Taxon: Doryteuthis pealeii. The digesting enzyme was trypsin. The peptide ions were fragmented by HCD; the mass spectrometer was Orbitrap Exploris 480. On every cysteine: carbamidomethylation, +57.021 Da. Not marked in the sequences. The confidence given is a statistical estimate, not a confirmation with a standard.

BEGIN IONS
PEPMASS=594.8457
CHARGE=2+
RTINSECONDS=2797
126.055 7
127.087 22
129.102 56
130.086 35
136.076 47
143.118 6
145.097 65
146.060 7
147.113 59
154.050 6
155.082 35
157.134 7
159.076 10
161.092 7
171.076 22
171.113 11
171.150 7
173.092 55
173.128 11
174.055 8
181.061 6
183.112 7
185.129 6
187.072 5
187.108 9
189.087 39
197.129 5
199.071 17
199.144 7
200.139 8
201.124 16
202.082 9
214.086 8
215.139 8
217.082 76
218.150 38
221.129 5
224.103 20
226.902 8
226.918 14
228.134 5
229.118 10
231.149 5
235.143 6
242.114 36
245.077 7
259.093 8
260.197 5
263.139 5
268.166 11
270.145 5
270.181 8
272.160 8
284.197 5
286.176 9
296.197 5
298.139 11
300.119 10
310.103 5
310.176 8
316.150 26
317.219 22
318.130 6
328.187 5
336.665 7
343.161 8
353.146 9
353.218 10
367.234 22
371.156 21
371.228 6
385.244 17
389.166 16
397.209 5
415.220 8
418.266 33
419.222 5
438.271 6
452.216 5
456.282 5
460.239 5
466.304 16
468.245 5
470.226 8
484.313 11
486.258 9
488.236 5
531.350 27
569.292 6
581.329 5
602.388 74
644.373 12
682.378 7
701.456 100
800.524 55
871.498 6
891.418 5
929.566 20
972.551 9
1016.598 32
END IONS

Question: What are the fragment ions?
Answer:
mz,ion
147.113,y1
218.150,y2
317.219,y3
418.266,y4
531.350,y5
602.388,y6
701.456,y7
800.524,y8
929.566,y9
1016.598,y10
173.092,b2
389.166,b4
488.236,b5
129.102,y1-H2O
130.086,y1-NH3
200.139,y2-H2O
201.124,y2-NH3
456.282,y9-H2O^2
155.082,b2-H2O
242.114,b3-H2O
371.156,b4-H2O
470.226,b5-H2O
569.292,b6-H2O
145.097,a2
460.239,a5
143.118,internal VA-CO
157.134,internal AL-CO
161.092,internal TS-CO
171.076,internal TS-H2O
171.113,internal VA
171.150,internal VV-CO
185.129,internal AL
189.087,internal TS
197.129,internal LT-H2O
199.071,internal SE-H2O
199.144,internal VV
215.139,internal LT
217.082,internal SE
229.118,internal EV
268.166,internal ALT-H2O
270.181,internal VVA
272.160,internal TVA
284.197,internal VAL
286.176,internal ALT
298.139,internal SEV-H2O
300.119,internal TSE-H2O
310.176,internal EVV-H2O
316.150,internal SEV
318.130,internal TSE
328.187,internal EVV
385.244,internal VALT
415.220,internal SEVV

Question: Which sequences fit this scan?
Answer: ATSEVVALTVAK (0.99)

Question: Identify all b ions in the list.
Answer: b2, b4 and b5.

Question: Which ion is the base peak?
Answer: m/z 701.456: y7, the last 7 residues (VALTVAK), charge 1+.

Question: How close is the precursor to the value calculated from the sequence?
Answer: m/z (calc) = 594.8454; error = +0.6 ppm.